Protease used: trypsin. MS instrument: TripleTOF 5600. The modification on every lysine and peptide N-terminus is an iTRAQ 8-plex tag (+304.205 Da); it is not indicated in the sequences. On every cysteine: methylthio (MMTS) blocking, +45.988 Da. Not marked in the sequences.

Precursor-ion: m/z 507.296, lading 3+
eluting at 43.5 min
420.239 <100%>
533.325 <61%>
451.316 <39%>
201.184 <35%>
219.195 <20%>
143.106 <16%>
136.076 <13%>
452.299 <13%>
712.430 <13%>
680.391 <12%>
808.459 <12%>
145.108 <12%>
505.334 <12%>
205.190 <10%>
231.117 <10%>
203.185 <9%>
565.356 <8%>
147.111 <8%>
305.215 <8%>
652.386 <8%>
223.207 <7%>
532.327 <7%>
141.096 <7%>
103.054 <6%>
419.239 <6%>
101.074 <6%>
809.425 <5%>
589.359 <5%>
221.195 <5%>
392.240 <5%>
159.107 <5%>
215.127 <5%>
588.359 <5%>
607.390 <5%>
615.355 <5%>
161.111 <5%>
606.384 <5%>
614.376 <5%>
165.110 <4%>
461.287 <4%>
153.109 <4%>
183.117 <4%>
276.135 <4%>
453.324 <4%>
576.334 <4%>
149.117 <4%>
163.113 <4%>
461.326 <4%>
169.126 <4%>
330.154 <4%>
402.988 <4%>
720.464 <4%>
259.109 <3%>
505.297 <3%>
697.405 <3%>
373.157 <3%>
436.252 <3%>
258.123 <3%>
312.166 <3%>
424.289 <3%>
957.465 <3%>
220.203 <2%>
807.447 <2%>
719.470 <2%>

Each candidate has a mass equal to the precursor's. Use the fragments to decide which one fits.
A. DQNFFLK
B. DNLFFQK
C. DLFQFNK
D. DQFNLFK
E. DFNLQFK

The answer is DLFQFNK, option C. In terms of matched b and y ions, the counts are 3 for A, 2 for B, 7 for C, 3 for D and 2 for E.

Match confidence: 99%
Identified fragments:
451.316  y1
565.356  y2
712.430  y3
420.239  b1
533.325  b2
680.391  b3
808.459  b4
392.240  a1
505.334  a2
652.386  a3
276.135  internal FQ
305.215  intact tag